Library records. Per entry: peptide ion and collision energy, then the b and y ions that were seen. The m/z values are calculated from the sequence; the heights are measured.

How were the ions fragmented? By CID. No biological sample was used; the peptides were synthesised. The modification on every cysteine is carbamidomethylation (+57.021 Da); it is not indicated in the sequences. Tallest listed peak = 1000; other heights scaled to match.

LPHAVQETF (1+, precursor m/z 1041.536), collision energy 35
```text
419.240[30] = b4
518.309[90] = b5
623.304[20] = y5
646.367[70] = b6
694.341[10] = y6
775.410[150] = b7
831.400[1000] = y7
876.457[160] = b8
928.452[30] = y8
```

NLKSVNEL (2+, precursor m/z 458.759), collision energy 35
```text
132.102[30] = y1
228.134[440] = b2
261.145[80] = y2
328.690[20] = b6 2+
345.195[30] = y6 2+
356.229[130] = b3
375.187[160] = y3
393.211[690] = b7 2+
401.737[60] = y7 2+
443.261[90] = b4
474.256[20] = y4
542.330[190] = b5
561.288[190] = y5
656.373[200] = b6
689.383[1000] = y6
785.415[500] = b7
802.467[40] = y7
```

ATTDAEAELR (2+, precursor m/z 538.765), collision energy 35
```text
173.092[136] = b2
175.119[106] = y1
288.203[348] = y2
389.167[197] = b4
417.246[409] = y3
452.722[1000] = y8 2+
460.204[288] = b5
488.283[818] = y4
503.246[212] = y9 2+
589.246[242] = b6
617.325[894] = y5
660.284[151] = b7
688.362[576] = y6
789.326[167] = b8
803.389[485] = y7
902.410[151] = b9
904.437[985] = y8
```

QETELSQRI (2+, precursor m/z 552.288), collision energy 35
```text
258.108[61] = b2
288.203[91] = y2
416.262[242] = y3
423.738[91] = y7 2+
486.741[576] = b8 2+
488.199[91] = b4
503.294[1000] = y4
601.283[30] = b5
616.378[273] = y5
745.420[91] = y6
846.468[151] = y7
975.511[61] = y8
```

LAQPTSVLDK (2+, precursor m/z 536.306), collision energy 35
```text
185.128[80] = b2
262.140[30] = y2
313.187[220] = b3
331.690[10] = y6 2+
375.224[200] = y3
444.245[410] = y8 2+
474.292[20] = y4
479.764[60] = y9 2+
511.287[20] = b5
561.324[20] = y5
662.372[10] = y6
697.388[50] = b7
759.425[1000] = y7
810.472[30] = b8
887.483[150] = y8
925.499[30] = b9
958.520[30] = y9
```

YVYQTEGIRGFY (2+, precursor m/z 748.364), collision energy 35
```text
263.139[202] = b2
329.150[53] = y2
386.171[74] = y3
426.202[117] = b3
535.767[32] = y9 2+
542.272[1000] = y4
554.261[117] = b4
555.783[85] = b9 2+
584.293[192] = b10 2+
617.299[873] = y10 2+
655.309[234] = b5
657.828[787] = b11 2+
666.833[32] = y11 2+
712.378[596] = y6
784.351[128] = b6
841.373[468] = b7
942.468[724] = y8
954.457[287] = b8
1070.526[298] = y9
1110.558[404] = b9
1167.579[106] = b10
1233.590[553] = y10
1314.648[85] = b11
1332.658[11] = y11
```